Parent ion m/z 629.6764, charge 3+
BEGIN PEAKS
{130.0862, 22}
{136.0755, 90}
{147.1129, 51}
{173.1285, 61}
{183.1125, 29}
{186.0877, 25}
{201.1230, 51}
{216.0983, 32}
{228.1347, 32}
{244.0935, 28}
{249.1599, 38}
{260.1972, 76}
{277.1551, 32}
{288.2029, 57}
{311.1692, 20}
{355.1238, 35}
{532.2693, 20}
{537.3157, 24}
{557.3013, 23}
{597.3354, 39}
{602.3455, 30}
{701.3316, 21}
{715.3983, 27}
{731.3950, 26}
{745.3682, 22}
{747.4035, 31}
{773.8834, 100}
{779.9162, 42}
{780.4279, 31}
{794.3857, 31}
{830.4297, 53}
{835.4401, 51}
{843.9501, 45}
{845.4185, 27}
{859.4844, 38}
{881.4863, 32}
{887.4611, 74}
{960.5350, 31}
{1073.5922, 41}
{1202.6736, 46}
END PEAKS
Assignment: LSQENLELTKEVQDLK 0.99
Modified residues: none
Elemental formula: C81H139N21O30
Explained intensity: 53%
Cleavages seen: 12 of 15
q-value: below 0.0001
Source protein: Paramyosin, long form (LOC103508718, A0A3Q0IRX6)
Protein positions: 578-593
Species: Diaphorina citri
Order not fixed by the main ion series: N5-L6, V12-D14
Labelled peaks:
ion	m/z
y1-NH3	130.0862
y1	147.1129
a2	173.1285
b2-H2O	183.1125
b2	201.1230
internal SQ	216.0983
internal NL	228.1347
internal EN	244.0935
y2	260.1972
b3-H2O	311.1692
y9^2	537.3157
y5	602.3455
y12^2	715.3983
y6	731.3950
y13^2	779.9162
y14-NH3^2	835.4401
y14^2	843.9501
y7	859.4844
y15^2	887.4611
y8	960.5350
y10	1202.6736

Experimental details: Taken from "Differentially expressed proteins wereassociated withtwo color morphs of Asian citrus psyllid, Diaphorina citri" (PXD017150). The material is from Diaphorina citri. Protein digestion was performed with trypsin. The mass spectrometer was Q Exactive.